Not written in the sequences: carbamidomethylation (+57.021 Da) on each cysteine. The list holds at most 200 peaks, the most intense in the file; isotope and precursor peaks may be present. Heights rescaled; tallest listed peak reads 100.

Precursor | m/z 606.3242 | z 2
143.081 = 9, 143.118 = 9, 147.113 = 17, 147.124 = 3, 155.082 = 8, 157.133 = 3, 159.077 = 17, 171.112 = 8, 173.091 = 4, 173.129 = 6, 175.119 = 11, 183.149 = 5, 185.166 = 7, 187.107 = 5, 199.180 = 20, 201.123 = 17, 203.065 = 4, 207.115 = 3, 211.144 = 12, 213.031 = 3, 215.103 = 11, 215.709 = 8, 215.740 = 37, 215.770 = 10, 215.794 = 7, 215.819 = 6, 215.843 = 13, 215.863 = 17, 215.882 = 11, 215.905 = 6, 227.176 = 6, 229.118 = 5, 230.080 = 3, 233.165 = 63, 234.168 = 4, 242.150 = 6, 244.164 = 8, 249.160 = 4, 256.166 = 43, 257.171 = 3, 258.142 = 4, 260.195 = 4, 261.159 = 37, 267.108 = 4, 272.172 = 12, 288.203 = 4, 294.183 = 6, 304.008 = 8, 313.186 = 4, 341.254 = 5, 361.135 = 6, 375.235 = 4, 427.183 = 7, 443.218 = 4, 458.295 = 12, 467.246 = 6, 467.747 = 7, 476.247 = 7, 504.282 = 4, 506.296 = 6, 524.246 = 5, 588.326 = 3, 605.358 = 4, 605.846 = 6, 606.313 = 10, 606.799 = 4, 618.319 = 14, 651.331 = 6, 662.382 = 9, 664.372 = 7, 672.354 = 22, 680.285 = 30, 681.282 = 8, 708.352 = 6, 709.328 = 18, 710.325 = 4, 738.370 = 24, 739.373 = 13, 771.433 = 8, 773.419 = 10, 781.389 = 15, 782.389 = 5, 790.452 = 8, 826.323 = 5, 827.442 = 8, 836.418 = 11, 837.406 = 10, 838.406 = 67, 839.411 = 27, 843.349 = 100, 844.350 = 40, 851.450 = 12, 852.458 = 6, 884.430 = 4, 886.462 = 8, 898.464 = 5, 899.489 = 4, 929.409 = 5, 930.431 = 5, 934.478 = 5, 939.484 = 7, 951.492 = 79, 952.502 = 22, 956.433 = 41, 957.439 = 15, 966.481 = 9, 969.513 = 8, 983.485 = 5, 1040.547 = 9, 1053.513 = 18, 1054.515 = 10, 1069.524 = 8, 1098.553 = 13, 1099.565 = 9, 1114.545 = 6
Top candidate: IFLGYNEISR (99%)
Elemental formula: C56H86N14O16; Monoisotopic mass: 1210.6346 Da; Share of listed intensity explained: 28%; From protein: Osteomodulin (OMD, O77742); Position in protein: 167-176
Fragment ions: 175.119 [y1], 233.165 [a2], 234.168 [a2 M+1], 261.159 [b2], 375.235 [y3], 467.246 [y8-H2O 2+], 467.747 [y8-H2O 2+ M+1], 476.247 [y8 2+], 504.282 [y4], 618.319 [y5], 781.389 [y6], 782.389 [y6 M+1], 837.406 [b7], 838.406 [y7], 839.411 [y7 M+1], 951.492 [y8], 952.502 [y8 M+1], 1098.553 [y9], 1099.565 [y9 M+1]

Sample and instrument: Origin (species): Bos taurus. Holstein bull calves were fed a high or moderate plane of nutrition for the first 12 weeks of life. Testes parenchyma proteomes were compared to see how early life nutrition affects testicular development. The sample: material: testes parenchyma. The digest was prepared with trypsin. The spectra come from Q Exactive, and fragmentation was by HCD.